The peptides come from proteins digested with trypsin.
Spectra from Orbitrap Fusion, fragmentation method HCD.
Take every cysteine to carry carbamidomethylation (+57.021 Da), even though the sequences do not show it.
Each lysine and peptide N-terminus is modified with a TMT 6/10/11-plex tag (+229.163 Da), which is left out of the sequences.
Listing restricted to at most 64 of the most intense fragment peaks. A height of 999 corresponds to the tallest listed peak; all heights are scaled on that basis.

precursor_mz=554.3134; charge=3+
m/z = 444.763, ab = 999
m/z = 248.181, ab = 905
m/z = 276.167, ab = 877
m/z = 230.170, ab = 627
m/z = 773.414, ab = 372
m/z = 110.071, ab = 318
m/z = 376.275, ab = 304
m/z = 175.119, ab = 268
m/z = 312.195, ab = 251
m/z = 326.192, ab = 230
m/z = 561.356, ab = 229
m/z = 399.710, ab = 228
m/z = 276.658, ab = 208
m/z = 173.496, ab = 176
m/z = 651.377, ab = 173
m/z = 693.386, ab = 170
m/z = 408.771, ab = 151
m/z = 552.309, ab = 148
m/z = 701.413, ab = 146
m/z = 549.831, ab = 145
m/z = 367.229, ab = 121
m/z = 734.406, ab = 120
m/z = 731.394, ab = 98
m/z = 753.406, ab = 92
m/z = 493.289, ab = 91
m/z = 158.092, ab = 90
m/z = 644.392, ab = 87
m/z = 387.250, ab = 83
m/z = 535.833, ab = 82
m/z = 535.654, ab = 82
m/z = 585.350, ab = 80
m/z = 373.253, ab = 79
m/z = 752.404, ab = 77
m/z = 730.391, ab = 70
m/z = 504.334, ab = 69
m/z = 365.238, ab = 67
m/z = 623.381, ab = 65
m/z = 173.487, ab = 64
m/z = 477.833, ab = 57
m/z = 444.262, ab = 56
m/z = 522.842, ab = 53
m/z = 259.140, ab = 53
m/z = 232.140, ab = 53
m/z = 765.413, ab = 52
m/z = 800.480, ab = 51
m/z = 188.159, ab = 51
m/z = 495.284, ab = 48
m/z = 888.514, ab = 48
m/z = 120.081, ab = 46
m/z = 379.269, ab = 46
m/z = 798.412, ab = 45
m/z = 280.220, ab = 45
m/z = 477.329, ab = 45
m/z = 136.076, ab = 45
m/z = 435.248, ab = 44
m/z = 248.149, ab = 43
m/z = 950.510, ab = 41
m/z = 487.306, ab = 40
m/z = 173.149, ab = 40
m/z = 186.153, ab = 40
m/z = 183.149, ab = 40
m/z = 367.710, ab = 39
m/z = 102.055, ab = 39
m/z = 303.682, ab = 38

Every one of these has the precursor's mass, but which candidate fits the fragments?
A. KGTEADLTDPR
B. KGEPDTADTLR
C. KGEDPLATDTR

C, i.e. KGEDPLATDTR. Matched b and y ions: 2 for A, 3 for B and 10 for C.

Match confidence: almost certain
Ions assigned: immonium E 102.055; y1-NH3 158.092; y1 175.119; whole tag 230.170; y2-NH3 259.140; y2 276.167; b3++ 387.250; b4++ 444.763; b5++ 493.289; b6++ 549.831; b7++ 585.350; b9++ 693.386; y7 773.414; b4 888.514